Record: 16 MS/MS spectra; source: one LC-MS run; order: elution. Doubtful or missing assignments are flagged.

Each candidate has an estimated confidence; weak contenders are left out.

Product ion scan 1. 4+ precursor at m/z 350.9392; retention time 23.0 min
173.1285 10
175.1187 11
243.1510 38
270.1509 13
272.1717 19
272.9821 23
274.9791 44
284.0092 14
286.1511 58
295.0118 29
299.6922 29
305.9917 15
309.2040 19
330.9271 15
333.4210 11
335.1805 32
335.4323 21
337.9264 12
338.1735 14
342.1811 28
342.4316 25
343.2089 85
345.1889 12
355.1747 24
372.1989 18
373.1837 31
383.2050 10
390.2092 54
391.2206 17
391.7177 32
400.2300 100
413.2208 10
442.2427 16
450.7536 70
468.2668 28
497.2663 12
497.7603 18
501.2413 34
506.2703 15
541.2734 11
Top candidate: RESQTNSLGRPR (confident, 99%)
Taxon: Homo sapiens
Peak assignments:
| m/z | ion |
|---|---|
| 175.1187 | y1 |
| 243.1510 | y4²⁺ |
| 272.1717 | y2 |
| 286.1511 | b2 |
| 299.6922 | y5²⁺ |
| 343.2089 | y6²⁺ |
| 345.1889 | a3 |
| 355.1747 | b3-H2O |
| 373.1837 | b3 |
| 391.2206 | y7-H2O²⁺ |
| 391.7177 | y7-NH3²⁺ |
| 400.2300 | y7²⁺ |
| 442.2427 | y8-NH3²⁺ |
| 450.7536 | y8²⁺ |
| 468.2668 | y4-NH3 |
| 501.2413 | b4 |
| 506.2703 | y9-NH3²⁺ |

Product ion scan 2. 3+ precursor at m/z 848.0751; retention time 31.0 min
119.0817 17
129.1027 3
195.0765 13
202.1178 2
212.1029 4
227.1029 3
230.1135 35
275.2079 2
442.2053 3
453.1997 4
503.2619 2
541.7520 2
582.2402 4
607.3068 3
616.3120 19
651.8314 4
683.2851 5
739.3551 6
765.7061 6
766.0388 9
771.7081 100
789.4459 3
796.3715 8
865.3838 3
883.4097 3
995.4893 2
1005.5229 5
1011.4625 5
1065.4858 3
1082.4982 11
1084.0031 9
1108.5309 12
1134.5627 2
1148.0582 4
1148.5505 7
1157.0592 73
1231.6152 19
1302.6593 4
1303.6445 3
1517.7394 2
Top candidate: TQPPEEETLSQAPESEEEQKKK (fairly confident, 90%)
Taxon: Homo sapiens
Peak assignments:
| m/z | ion |
|---|---|
| 129.1027 | y1-H2O |
| 202.1178 | a2 |
| 212.1029 | b2-H2O |
| 227.1029 | int PE |
| 230.1135 | b2 |
| 275.2079 | y2 |
| 453.1997 | int PPEE |
| 503.2619 | y8²⁺ |
| 582.2402 | int PPEEE |
| 607.3068 | y10-H2O²⁺ |
| 616.3120 | y10²⁺ |
| 651.8314 | y11²⁺ |
| 683.2851 | int PPEEET |
| 739.3551 | y19³⁺ |
| 771.7081 | y20³⁺ |
| 789.4459 | y6 |
| 995.4893 | y17²⁺ |
| 1005.5229 | y8 |
| 1108.5309 | y19²⁺ |
| 1134.5627 | y9 |
| 1148.0582 | y20-H2O²⁺ |
| 1148.5505 | y20-NH3²⁺ |
| 1157.0592 | y20²⁺ |
| 1231.6152 | y10 |
| 1302.6593 | y11 |
| 1517.7394 | y13 |

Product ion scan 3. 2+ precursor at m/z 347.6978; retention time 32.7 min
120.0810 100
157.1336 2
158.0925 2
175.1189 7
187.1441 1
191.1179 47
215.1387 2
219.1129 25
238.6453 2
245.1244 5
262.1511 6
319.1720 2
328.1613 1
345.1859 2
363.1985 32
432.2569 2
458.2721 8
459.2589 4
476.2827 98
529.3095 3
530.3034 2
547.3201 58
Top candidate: FALTSR (tentative, 50%) or FAITSR (tentative, 50%)
Peak assignments for the first candidate:
| m/z | ion |
|---|---|
| 120.0810 | Imm-F |
| 158.0925 | y1-NH3 |
| 175.1189 | y1 |
| 187.1441 | int LT-CO |
| 191.1179 | a2 |
| 215.1387 | int LT |
| 219.1129 | b2 |
| 238.6453 | y4²⁺ |
| 245.1244 | y2-NH3 |
| 262.1511 | y2 |
| 345.1859 | y3-H2O |
| 363.1985 | y3 |
| 458.2721 | y4-H2O |
| 459.2589 | y4-NH3 |
| 476.2827 | y4 |
| 529.3095 | y5-H2O |
| 547.3201 | y5 |

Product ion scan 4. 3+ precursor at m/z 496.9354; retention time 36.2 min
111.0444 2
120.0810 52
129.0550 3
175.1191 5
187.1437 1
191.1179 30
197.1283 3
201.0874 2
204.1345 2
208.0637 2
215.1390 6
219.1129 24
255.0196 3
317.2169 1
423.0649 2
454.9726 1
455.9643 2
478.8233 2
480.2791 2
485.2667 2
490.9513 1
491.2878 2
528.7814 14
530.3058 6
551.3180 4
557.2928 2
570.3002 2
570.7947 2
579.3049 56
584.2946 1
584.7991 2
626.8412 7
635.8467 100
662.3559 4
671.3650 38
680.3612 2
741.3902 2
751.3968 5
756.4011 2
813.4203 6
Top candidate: FALTSRGPEGGIQR (confident, 99%)
Taxon: Homo sapiens
Peak assignments:
| m/z | ion |
|---|---|
| 120.0810 | Imm-F |
| 175.1191 | y1 |
| 187.1437 | int LT-CO |
| 191.1179 | a2 |
| 197.1283 | int LT-H2O |
| 215.1390 | int LT |
| 219.1129 | b2 |
| 485.2667 | y9²⁺ |
| 528.7814 | y10²⁺ |
| 530.3058 | y5 |
| 570.3002 | y11-H2O²⁺ |
| 570.7947 | y11-NH3²⁺ |
| 579.3049 | y11²⁺ |
| 626.8412 | y12-H2O²⁺ |
| 635.8467 | y12²⁺ |
| 662.3559 | y13-H2O²⁺ |
| 671.3650 | y13²⁺ |
| 756.4011 | y7 |
| 813.4203 | y8 |

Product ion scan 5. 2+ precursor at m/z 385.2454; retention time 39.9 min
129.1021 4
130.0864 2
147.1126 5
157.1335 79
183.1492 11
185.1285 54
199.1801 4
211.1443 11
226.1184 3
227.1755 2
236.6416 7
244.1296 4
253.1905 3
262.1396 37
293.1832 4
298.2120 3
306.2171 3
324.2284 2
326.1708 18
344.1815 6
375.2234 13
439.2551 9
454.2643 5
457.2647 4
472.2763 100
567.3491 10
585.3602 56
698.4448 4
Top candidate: ALLPLDK (confident, 99%)
Taxon: Homo sapiens
Peak assignments:
| m/z | ion |
|---|---|
| 129.1021 | y1-H2O |
| 130.0864 | y1-NH3 |
| 147.1126 | y1 |
| 157.1335 | a2 |
| 183.1492 | int LP-CO |
| 185.1285 | b2 |
| 199.1801 | int LL-CO |
| 211.1443 | int LP |
| 227.1755 | int LL |
| 236.6416 | y4²⁺ |
| 244.1296 | y2-H2O |
| 262.1396 | y2 |
| 293.1832 | y5²⁺ |
| 298.2120 | b3 |
| 324.2284 | int LLP |
| 326.1708 | int PLD |
| 375.2234 | y3 |
| 439.2551 | int LPLD |
| 454.2643 | y4-H2O |
| 472.2763 | y4 |
| 567.3491 | y5-H2O |
| 585.3602 | y5 |
| 698.4448 | y6 |

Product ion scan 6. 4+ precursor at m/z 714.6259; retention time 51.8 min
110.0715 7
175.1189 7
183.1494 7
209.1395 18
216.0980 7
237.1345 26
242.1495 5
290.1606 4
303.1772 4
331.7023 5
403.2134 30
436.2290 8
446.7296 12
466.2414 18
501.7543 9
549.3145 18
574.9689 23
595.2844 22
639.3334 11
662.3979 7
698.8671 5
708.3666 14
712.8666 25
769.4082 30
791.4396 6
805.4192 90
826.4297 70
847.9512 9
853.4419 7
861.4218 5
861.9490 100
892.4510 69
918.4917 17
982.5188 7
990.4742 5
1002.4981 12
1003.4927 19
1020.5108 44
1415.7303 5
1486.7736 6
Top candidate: HVAQILESQRDFLNALQSPIEYQR (confident, 99%)
Taxon: Homo sapiens
Peak assignments:
| m/z | ion |
|---|---|
| 110.0715 | Imm-H |
| 175.1189 | y1 |
| 209.1395 | a2 |
| 216.0980 | int SQ |
| 237.1345 | b2 |
| 242.1495 | int QI |
| 290.1606 | b3-H2O |
| 303.1772 | y2 |
| 331.7023 | b6²⁺ |
| 403.2134 | y6²⁺ |
| 436.2290 | b4 |
| 446.7296 | y7²⁺ |
| 466.2414 | y3 |
| 501.7543 | y8-H2O²⁺ |
| 549.3145 | b5 |
| 574.9689 | b15³⁺ |
| 595.2844 | y4 |
| 639.3334 | b11²⁺ |
| 662.3979 | b6 |
| 708.3666 | y5 |
| 712.8666 | b12²⁺ |
| 769.4082 | b13²⁺ |
| 791.4396 | b7 |
| 805.4192 | y6 |
| 826.4297 | b14²⁺ |
| 853.4419 | b15-NH3²⁺ |
| 861.9490 | b15²⁺ |
| 892.4510 | y7 |
| 918.4917 | b16²⁺ |
| 982.5188 | b17²⁺ |
| 1002.4981 | y8-H2O |
| 1003.4927 | y8-NH3 |
| 1020.5108 | y8 |

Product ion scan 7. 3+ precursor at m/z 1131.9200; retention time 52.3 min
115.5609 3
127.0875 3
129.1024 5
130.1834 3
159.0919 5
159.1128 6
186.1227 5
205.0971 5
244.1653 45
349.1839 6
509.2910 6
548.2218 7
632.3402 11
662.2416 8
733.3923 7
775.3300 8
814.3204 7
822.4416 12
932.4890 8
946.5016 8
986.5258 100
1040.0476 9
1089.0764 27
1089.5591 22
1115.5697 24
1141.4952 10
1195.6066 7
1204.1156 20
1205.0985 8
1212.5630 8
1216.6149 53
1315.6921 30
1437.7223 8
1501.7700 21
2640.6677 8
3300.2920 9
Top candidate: GFEGKLTAQGKLLGQDTFWVTEPEAGGLLSSR as its M+1 isotope (fairly confident, 90%)
Taxon: Homo sapiens
Peak assignments:
| m/z | ion |
|---|---|
| 159.0919 | Imm-W |
| 186.1227 | int GK |
| 205.0971 | b2 |
| 349.1839 | y3 |
| 632.3402 | b6 |
| 733.3923 | b7 |
| 822.4416 | b16²⁺ |
| 932.4890 | b9 |
| 946.5016 | b18²⁺ |
| 986.5258 | y10 |
| 1089.0764 | b20²⁺ |
| 1115.5697 | y11 |
| 1195.6066 | b22-NH3²⁺ |
| 1204.1156 | b22²⁺ |
| 1216.6149 | y12 |
| 1315.6921 | y13 |
| 1501.7700 | y14 |

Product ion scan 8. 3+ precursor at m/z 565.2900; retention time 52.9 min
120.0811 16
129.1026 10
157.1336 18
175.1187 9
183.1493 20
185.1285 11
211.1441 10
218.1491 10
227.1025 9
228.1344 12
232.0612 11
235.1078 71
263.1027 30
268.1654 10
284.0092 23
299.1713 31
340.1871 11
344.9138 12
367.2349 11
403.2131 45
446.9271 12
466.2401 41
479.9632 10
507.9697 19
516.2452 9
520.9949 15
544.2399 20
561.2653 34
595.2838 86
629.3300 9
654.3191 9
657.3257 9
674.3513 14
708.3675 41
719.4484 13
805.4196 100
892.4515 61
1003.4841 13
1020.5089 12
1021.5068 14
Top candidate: DFLNALQSPIEYQR (confident, 99%)
Peak assignments:
| m/z | ion |
|---|---|
| 120.0811 | Imm-F |
| 157.1336 | int AL-CO |
| 175.1187 | y1 |
| 183.1493 | int PI-CO |
| 185.1285 | int AL |
| 211.1441 | int PI |
| 228.1344 | int LN |
| 235.1078 | a2 |
| 263.1027 | b2 |
| 299.1713 | int LNA |
| 340.1871 | int PIE |
| 403.2131 | y6²⁺ |
| 466.2401 | y3 |
| 544.2399 | b5-NH3 |
| 561.2653 | b5 |
| 595.2838 | y4 |
| 657.3257 | b6-NH3 |
| 674.3513 | b6 |
| 708.3675 | y5 |
| 805.4196 | y6 |
| 892.4515 | y7 |
| 1003.4841 | y8-NH3 |
| 1020.5089 | y8 |
| 1021.5068 | y8 13C |

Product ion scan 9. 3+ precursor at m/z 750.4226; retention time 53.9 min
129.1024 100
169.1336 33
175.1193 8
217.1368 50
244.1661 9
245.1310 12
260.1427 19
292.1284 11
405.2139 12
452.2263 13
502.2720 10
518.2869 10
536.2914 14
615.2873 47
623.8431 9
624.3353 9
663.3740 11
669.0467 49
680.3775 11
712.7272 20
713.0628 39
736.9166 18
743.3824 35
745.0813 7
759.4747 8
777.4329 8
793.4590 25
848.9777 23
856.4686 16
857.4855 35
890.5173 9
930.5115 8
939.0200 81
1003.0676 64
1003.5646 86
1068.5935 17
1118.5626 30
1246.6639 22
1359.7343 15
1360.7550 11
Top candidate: IMKYQLLLKDFLKYYNR (confident, 99%)
Taxon: Homo sapiens
Peak assignments:
| m/z | ion |
|---|---|
| 175.1193 | y1 |
| 217.1368 | a2 |
| 245.1310 | b2 |
| 260.1427 | int MK |
| 292.1284 | int YQ |
| 405.2139 | int YQL |
| 452.2263 | y3 |
| 502.2720 | y7²⁺ |
| 518.2869 | b4-H2O |
| 536.2914 | b4 |
| 615.2873 | y4 |
| 669.0467 | y15³⁺ |
| 680.3775 | y10²⁺ |
| 712.7272 | y16³⁺ |
| 713.0628 | y16³⁺ 13C |
| 736.9166 | y11²⁺ |
| 743.3824 | y5 |
| 777.4329 | b6 |
| 793.4590 | y12²⁺ |
| 848.9777 | y13-NH3²⁺ |
| 856.4686 | y6 |
| 857.4855 | y13²⁺ |
| 890.5173 | b7 |
| 930.5115 | y14-NH3²⁺ |
| 939.0200 | y14²⁺ |
| 1003.0676 | y15²⁺ |
| 1003.5646 | y15²⁺ 13C |
| 1068.5935 | y16²⁺ |
| 1118.5626 | y8 |
| 1246.6639 | y9 |
| 1359.7343 | y10 |

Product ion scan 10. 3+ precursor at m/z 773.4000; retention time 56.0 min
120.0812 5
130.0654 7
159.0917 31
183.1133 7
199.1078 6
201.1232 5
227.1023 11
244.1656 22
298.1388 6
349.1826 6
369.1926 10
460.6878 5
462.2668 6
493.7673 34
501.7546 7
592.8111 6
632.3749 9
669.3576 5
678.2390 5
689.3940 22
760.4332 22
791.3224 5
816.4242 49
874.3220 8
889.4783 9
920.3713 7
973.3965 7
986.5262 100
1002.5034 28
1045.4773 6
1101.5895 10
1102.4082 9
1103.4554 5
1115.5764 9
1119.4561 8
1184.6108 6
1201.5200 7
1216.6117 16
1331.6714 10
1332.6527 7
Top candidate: [+42.0106]-LLGQDTFWVTEPEAGGLLSSR (fairly confident, 90%)
Taxon: Homo sapiens
Peak assignments:
| m/z | ion |
|---|---|
| 120.0812 | Imm-F |
| 159.0917 | Imm-W |
| 183.1133 | int VT-H2O |
| 199.1078 | int EP-CO |
| 201.1232 | int VT |
| 227.1023 | int EP |
| 298.1388 | int PEA |
| 349.1826 | y3 |
| 462.2668 | y4 |
| 493.7673 | y10²⁺ |
| 632.3749 | y6 |
| 689.3940 | y7 |
| 760.4332 | y8 |
| 889.4783 | y9 |
| 986.5262 | y10 |
| 1115.5764 | y11 |
| 1216.6117 | y12 |
| 1332.6527 | b11 |

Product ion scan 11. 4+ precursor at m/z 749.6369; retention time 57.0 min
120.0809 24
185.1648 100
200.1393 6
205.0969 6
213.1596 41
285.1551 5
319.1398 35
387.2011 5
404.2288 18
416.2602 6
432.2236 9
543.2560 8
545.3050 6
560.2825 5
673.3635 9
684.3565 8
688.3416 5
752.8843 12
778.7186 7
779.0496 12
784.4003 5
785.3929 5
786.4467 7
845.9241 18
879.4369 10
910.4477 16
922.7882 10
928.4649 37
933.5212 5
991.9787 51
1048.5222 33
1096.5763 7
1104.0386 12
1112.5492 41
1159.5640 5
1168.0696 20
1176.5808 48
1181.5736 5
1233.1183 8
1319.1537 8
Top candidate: IVFGNIQQIYEWHRDYFLQELQR (confident, 99%)
Taxon: Homo sapiens
Peak assignments:
| m/z | ion |
|---|---|
| 120.0809 | Imm-F |
| 185.1648 | a2 |
| 205.0969 | int FG |
| 213.1596 | b2 |
| 285.1551 | int GNI |
| 319.1398 | int FGN |
| 416.2602 | y3 |
| 432.2236 | int FGNI |
| 545.3050 | y4 |
| 673.3635 | y5 |
| 684.3565 | y10²⁺ |
| 688.3416 | b16³⁺ |
| 752.8843 | y11²⁺ |
| 786.4467 | y6 |
| 845.9241 | y12²⁺ |
| 879.4369 | y20³⁺ |
| 910.4477 | y13²⁺ |
| 928.4649 | y21³⁺ |
| 933.5212 | y7 |
| 991.9787 | y14²⁺ |
| 1048.5222 | y15²⁺ |
| 1096.5763 | y8 |
| 1104.0386 | y16-NH3²⁺ |
| 1112.5492 | y16²⁺ |
| 1168.0696 | y17-NH3²⁺ |
| 1176.5808 | y17²⁺ |
| 1233.1183 | y18²⁺ |

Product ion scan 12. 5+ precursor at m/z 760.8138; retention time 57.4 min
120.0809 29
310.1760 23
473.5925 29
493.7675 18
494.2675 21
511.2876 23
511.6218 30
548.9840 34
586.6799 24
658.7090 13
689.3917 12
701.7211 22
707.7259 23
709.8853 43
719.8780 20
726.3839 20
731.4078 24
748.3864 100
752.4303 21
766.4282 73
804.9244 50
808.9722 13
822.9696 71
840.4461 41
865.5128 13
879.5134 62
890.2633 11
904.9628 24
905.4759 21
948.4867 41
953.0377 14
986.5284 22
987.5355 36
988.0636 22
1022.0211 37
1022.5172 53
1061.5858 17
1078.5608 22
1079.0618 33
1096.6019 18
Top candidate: GRERRVFLFEQIIIFSEALGGGVRGGTQPGYVYK (fairly confident, 90%)
Taxon: Homo sapiens
Peak assignments:
| m/z | ion |
|---|---|
| 120.0809 | Imm-F |
| 310.1760 | y2 |
| 473.5925 | b11³⁺ |
| 511.2876 | b12³⁺ |
| 511.6218 | b12³⁺ 13C |
| 548.9840 | b13³⁺ |
| 586.6799 | b14³⁺ |
| 707.7259 | b17³⁺ |
| 709.8853 | b11²⁺ |
| 719.8780 | y14²⁺ |
| 726.3839 | y6 |
| 731.4078 | b18³⁺ |
| 748.3864 | y15²⁺ |
| 766.4282 | b12²⁺ |
| 804.9244 | y16²⁺ |
| 822.9696 | b13²⁺ |
| 840.4461 | y17²⁺ |
| 879.5134 | b14²⁺ |
| 904.9628 | y18²⁺ |
| 948.4867 | y19²⁺ |
| 953.0377 | b15²⁺ |
| 1022.0211 | y20²⁺ |
| 1022.5172 | y20²⁺ 13C |
| 1078.5608 | y21²⁺ |
| 1079.0618 | y21²⁺ 13C |
| 1096.6019 | b18²⁺ |

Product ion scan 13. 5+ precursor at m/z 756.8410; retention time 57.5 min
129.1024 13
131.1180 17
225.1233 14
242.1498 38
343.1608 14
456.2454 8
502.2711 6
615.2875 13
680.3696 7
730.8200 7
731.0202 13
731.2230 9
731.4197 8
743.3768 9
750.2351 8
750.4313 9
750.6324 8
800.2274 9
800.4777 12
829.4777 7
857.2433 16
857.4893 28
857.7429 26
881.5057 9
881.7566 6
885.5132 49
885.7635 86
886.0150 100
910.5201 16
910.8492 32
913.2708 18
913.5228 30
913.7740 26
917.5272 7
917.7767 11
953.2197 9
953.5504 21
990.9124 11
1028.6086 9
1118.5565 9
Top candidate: LQLNDLLIKPVQRIMKYQLLLKDFLKYYNR (fairly confident, 90%)
Taxon: Homo sapiens
Peak assignments:
| m/z | ion |
|---|---|
| 225.1233 | b2-NH3 |
| 242.1498 | b2 |
| 343.1608 | int LND |
| 456.2454 | int LNDL |
| 502.2711 | y7²⁺ |
| 615.2875 | y4 |
| 680.3696 | y10²⁺ |
| 743.3768 | y5 |
| 750.4313 | y17³⁺ |
| 857.4893 | y13²⁺ |
| 910.5201 | y21³⁺ |
| 910.8492 | y21³⁺ 13C |
| 953.2197 | y22³⁺ |
| 953.5504 | y22³⁺ 13C |
| 990.9124 | y23³⁺ |
| 1028.6086 | y24³⁺ |
| 1118.5565 | y8 |

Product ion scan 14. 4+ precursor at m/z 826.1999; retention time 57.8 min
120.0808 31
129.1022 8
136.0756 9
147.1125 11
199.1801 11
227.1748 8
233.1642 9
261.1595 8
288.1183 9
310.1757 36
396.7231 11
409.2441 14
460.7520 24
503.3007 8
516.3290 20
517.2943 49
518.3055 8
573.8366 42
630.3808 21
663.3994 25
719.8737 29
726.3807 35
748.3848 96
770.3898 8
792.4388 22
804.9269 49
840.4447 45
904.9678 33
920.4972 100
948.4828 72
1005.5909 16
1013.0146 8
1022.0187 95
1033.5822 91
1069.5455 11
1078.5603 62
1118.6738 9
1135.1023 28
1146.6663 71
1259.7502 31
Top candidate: RVFLFEQIIIFSEALGGGVRGGTQPGYVYK (confident, 99%)
Taxon: Homo sapiens
Peak assignments:
| m/z | ion |
|---|---|
| 120.0808 | b2-NH3²⁺ |
| 129.1022 | y1-H2O |
| 136.0756 | Imm-Y |
| 147.1125 | y1 |
| 199.1801 | int II-CO |
| 227.1748 | int II |
| 233.1642 | int FL-CO |
| 261.1595 | int FL |
| 288.1183 | int SEA |
| 310.1757 | y2 |
| 396.7231 | b6²⁺ |
| 409.2441 | y3 |
| 460.7520 | b7²⁺ |
| 516.3290 | b4 |
| 517.2943 | b8²⁺ |
| 573.8366 | b9²⁺ |
| 630.3808 | b10²⁺ |
| 663.3994 | b5 |
| 719.8737 | y14²⁺ |
| 726.3807 | y6 |
| 748.3848 | y15²⁺ |
| 792.4388 | b6 |
| 804.9269 | y16²⁺ |
| 840.4447 | y17²⁺ |
| 904.9678 | y18²⁺ |
| 920.4972 | b7 |
| 948.4828 | y19²⁺ |
| 1005.5909 | a8 |
| 1013.0146 | y20-H2O²⁺ |
| 1022.0187 | y20²⁺ |
| 1033.5822 | b8 |
| 1078.5603 | y21²⁺ |
| 1118.6738 | a9 |
| 1135.1023 | y22²⁺ |
| 1146.6663 | b9 |
| 1259.7502 | b10 |

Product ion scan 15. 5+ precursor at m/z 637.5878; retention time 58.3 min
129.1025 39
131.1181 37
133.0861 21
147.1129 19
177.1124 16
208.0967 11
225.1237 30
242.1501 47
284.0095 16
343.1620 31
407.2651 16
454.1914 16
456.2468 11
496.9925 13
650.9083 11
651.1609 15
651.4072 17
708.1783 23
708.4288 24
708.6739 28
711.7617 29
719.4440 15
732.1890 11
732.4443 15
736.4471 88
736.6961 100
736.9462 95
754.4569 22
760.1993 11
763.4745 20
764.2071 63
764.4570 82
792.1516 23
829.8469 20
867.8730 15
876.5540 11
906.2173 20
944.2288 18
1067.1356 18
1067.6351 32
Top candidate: LQLNDLLIKPVQRIMKYQLLLKDFLK (fairly confident, 90%)
Taxon: Homo sapiens
Peak assignments:
| m/z | ion |
|---|---|
| 129.1025 | y1-H2O |
| 147.1129 | y1 |
| 225.1237 | b2-NH3 |
| 242.1501 | b2 |
| 343.1620 | int LND |
| 407.2651 | y3 |
| 456.2468 | int LNDL |
| 711.7617 | y17³⁺ |
| 754.4569 | y18³⁺ |
| 763.4745 | y6 |
| 792.1516 | y19³⁺ |
| 829.8469 | y20³⁺ |
| 876.5540 | y7 |
| 1067.1356 | y17²⁺ |
| 1067.6351 | y17²⁺ 13C |

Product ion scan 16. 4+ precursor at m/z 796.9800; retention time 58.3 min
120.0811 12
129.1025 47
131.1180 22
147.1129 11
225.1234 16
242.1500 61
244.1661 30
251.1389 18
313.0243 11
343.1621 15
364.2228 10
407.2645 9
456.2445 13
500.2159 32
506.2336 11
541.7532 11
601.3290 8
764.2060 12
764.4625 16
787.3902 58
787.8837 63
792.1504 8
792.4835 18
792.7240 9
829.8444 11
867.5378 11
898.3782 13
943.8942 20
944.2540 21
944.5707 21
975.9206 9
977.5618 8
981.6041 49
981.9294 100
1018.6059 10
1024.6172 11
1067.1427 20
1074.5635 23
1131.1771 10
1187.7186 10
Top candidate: LQLN[+0.9840]DLLIKPVQRIMKYQLLLKDFLK (tentative, 55%) or LQLNDLLIKPVQRIMKYQLLLKDFLK as its M+1 isotope (doubtful, 35%)
Taxon: Homo sapiens
Peak assignments for the first candidate:
| m/z | ion |
|---|---|
| 120.0811 | Imm-F |
| 129.1025 | y1-H2O |
| 147.1129 | y1 |
| 225.1234 | b2-NH3 |
| 242.1500 | b2 |
| 407.2645 | y3 |
| 792.1504 | y19³⁺ |
| 792.4835 | prec-H2O⁴⁺ |
| 792.7240 | prec-NH3⁴⁺ |
| 829.8444 | y20³⁺ |
| 867.5378 | y21³⁺ |
| 944.5707 | b16-NH3²⁺ |
| 981.9294 | y24³⁺ |
| 1018.6059 | y16²⁺ |
| 1024.6172 | y25³⁺ |
| 1067.1427 | y17²⁺ |
| 1131.1771 | y18²⁺ |
| 1187.7186 | y19²⁺ |

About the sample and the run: The sample analysed here came from Homo sapiens. Proteolysis: trypsin. Fragmentation was carried out by HCD.